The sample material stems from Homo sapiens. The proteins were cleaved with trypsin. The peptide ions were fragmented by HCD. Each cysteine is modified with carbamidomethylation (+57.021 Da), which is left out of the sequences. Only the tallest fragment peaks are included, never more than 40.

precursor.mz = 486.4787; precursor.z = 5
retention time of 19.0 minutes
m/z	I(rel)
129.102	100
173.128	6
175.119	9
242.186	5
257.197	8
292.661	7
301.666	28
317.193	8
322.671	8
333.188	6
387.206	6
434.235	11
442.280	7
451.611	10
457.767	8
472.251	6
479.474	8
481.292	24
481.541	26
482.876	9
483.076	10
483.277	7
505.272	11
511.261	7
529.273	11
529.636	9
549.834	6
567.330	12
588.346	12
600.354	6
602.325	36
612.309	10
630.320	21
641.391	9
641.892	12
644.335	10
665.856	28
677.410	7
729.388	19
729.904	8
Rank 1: TRPSSTVIKKPSGGSSKKPATSAR [probable, 90%]
PTMs: none | Calculated monoisotopic mass: 2427.3558 Da | Mass error: +0.6 ppm | Matched intensity: 52% | Protein match: Heterochromatin protein 1-binding protein 3 (HP1BP3, Q5SSJ5) | Protein's organism: Homo sapiens | Observed mass: 2427.357 Da
Explained peaks:
175.119	y1
333.188	y3
434.235	y4
505.272	y5
602.325	y6
301.666	y6++
665.856	y14++
729.904	y15++
529.636	y16+++
567.330	y17+++
600.354	y18+++
529.273	b5
630.320	b6
729.388	b7
549.834	b10++
292.661	y6-H2O++
511.261	b5-H2O
612.309	b6-H2O
482.876	precursor-H2O^5
483.076	precursor-NH3^5
242.186	internal IK
257.197	internal KK
483.277	precursor-NH3^5 isotope